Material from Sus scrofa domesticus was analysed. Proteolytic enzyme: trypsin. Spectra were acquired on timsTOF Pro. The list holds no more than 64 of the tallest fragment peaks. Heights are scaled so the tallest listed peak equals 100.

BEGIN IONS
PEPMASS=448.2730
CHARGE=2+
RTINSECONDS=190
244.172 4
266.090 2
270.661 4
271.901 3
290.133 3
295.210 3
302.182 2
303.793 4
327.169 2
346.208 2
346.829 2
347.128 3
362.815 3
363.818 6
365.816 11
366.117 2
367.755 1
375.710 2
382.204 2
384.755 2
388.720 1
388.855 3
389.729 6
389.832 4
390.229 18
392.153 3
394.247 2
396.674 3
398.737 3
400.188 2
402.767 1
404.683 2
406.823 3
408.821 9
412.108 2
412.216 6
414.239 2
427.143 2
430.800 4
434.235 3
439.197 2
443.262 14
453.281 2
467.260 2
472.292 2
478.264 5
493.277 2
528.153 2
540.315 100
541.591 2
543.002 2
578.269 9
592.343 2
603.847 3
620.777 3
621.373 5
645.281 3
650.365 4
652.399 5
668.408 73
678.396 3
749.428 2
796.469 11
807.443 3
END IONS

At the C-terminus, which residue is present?
K (lysine).

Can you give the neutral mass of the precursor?
Neutral mass: 894.531 Da; formula: (m/z − 1.00728) × 2.

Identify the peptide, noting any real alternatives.
1. VQKPPAQK (prob. 99%)

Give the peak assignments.
346.208	y3
443.262	y4
540.315	y5
270.661	y5(2+)
668.408	y6
796.469	y7
398.737	y7(2+)
453.281	b4
621.373	b6
749.428	b7
390.229	y7-17(2+)
302.182	b6-18(2+)
394.247	internal KPPA